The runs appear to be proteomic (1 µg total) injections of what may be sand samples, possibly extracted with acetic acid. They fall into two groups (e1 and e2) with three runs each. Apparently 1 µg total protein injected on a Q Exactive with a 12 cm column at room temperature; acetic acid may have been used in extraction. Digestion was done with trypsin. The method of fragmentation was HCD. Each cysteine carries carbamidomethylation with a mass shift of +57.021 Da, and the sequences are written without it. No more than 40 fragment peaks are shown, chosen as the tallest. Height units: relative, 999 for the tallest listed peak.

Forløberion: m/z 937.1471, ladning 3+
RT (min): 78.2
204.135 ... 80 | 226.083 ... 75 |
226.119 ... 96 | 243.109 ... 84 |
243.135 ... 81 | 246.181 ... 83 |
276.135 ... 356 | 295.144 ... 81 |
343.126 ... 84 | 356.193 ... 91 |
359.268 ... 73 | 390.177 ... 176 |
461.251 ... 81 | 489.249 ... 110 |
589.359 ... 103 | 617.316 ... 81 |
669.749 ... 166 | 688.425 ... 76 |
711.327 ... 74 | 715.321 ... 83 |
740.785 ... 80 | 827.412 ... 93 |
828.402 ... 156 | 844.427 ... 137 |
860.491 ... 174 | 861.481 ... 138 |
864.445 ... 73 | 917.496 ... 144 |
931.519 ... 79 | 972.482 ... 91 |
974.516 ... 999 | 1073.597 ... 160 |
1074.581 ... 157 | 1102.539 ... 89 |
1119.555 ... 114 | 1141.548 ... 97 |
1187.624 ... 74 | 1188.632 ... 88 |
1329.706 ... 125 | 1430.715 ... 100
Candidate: FQNVQNIQFFIENNVGGGDVTELVK
Estimated confidence: firm
Theoretical neutral mass: 2808.4083 Da
Matched intensity: 67%
Bond coverage: 16 of 24
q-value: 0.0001
Order not shown by the fragments: F1-Q2, N6-I7, F10-I11, E12-N13, G17-D19, T21-E22, V24-K25
Matched peaks:
204.135 ... 80 = ? | 226.083 ... 75 = ? |
226.119 ... 96 = ? | 243.109 ... 84 = int(QN) |
243.135 ... 81 = int(IE) | 246.181 ... 83 = y2 |
276.135 ... 356 = b2 | 295.144 ... 81 = int(FF) |
343.126 ... 84 = ? | 356.193 ... 91 = int(QNI) |
359.268 ... 73 = y3 | 390.177 ... 176 = b3 |
461.251 ... 81 = a4 | 489.249 ... 110 = b4 |
589.359 ... 103 = y5 | 617.316 ... 81 = b5 |
669.749 ... 166 = ? | 688.425 ... 76 = y6 |
711.327 ... 74 = ? | 715.321 ... 83 = ? |
740.785 ... 80 = ? | 827.412 ... 93 = b7-NH3 |
828.402 ... 156 = ? | 844.427 ... 137 = b7 |
860.491 ... 174 = ? | 861.481 ... 138 = ? |
864.445 ... 73 = ? | 917.496 ... 144 = y9 |
931.519 ... 79 = ? | 972.482 ... 91 = b8 |
974.516 ... 999 = y10 | 1073.597 ... 160 = y11 |
1074.581 ... 157 = ? | 1102.539 ... 89 = b9-NH3 |
1119.555 ... 114 = b9 | 1141.548 ... 97 = ? |
1187.624 ... 74 = y12 | 1188.632 ... 88 = y12 13C |
1329.706 ... 125 = ? | 1430.715 ... 100 = y14